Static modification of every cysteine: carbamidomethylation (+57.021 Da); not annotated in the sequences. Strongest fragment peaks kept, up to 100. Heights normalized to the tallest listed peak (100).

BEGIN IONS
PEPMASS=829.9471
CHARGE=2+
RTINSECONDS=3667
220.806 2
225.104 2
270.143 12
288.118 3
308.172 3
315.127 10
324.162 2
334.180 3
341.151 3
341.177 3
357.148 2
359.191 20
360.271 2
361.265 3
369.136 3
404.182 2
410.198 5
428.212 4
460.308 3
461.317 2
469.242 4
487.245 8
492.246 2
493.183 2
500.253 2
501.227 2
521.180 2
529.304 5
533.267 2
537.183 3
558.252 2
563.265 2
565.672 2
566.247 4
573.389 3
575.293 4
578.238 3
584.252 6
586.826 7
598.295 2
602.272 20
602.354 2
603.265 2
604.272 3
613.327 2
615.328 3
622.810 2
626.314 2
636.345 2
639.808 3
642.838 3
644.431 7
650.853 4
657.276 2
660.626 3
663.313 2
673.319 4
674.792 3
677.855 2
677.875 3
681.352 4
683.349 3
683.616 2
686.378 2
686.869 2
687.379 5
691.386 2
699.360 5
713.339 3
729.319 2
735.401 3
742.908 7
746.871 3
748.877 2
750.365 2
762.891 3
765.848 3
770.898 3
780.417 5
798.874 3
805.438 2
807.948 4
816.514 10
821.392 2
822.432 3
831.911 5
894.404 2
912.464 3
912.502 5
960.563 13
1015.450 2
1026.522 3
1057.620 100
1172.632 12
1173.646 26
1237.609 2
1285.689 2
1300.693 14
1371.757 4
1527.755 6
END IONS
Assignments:
b3-H2O: 270.143
internal AQD: 315.127
b4-H2O: 341.177
b4: 359.191
internal LAQD: 428.212
y4: 460.308
b5-H2O: 469.242
b5: 487.245
y11++: 529.304
y5: 573.389
b6-H2O: 584.252
y12++: 586.826
b6: 602.272
y6: 644.431
y13++: 650.853
y14-NH3++: 677.855
y14++: 686.378
y15++: 742.908
y8: 816.514
y10: 960.563
b11: 1015.450
y11: 1057.620
y12: 1172.632
y13: 1300.693
y14: 1371.757
Top candidate: SSLAQDPGSTAALTVLK (confidence 99%)
Modifications: none; Calculated mass: 1657.8887 Da; Explained intensity: 54%; Backbone bonds with an ion: 10 of 16; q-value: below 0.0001; Taxon: Bos taurus; Observed mass: 1657.880 Da; Residues the ladder does not order: G8-S9, T10-A11, T14-K17

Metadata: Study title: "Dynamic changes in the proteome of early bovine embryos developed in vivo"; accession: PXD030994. The sample was sourced from Bos taurus. Sample details: strain: Holstein (donor dams); material: pooled embryos; setting: developed in vivo; time: blastocyst. Cleaved with trypsin. Measurements were performed with timsTOF Pro as the instrument.